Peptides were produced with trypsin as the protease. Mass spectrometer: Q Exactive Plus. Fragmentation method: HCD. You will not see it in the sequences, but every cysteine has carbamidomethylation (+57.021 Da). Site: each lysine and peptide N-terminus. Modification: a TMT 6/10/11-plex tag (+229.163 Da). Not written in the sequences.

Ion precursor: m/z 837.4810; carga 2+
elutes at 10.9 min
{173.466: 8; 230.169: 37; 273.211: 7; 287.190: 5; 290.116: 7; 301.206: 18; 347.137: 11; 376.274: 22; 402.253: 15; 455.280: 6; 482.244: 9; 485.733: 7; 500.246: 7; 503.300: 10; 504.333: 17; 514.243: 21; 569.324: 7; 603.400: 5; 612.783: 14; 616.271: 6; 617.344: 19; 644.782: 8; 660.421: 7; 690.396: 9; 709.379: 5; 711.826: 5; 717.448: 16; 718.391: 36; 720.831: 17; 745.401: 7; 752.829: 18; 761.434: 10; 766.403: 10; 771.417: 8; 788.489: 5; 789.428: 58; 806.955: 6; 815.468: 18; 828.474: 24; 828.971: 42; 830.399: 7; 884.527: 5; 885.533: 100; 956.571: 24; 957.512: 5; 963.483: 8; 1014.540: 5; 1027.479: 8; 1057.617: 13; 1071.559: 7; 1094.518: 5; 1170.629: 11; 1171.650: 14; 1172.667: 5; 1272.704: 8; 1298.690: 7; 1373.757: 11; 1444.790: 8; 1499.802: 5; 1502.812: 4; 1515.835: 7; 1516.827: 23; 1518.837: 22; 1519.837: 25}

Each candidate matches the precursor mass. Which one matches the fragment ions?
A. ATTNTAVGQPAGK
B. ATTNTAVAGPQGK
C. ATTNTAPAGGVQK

Selected: C, ATTNTAPAGGVQK. How many b and y ions does each candidate match? 16 for A, 14 for B and 22 for C.

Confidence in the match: almost certain
Ions assigned:
230.169 intact tag
273.211 a_1
301.206 b_1
376.274 y_1
402.253 b_2
503.300 b_3
504.333 y_2
603.400 y_3
617.344 b_4
660.421 y_4
690.396 a_5
717.448 y_5
718.391 b_5
761.434 a_6
771.417 b_6-H2O
789.428 b_6
828.474 prec-H2O²⁺
828.971 prec-NH3²⁺
885.533 y_7
956.571 y_8
957.512 b_8
1014.540 b_9
1057.617 y_9
1071.559 b_10
1170.629 b_11
1171.650 y_10
1272.704 y_11
1298.690 b_12
1373.757 y_12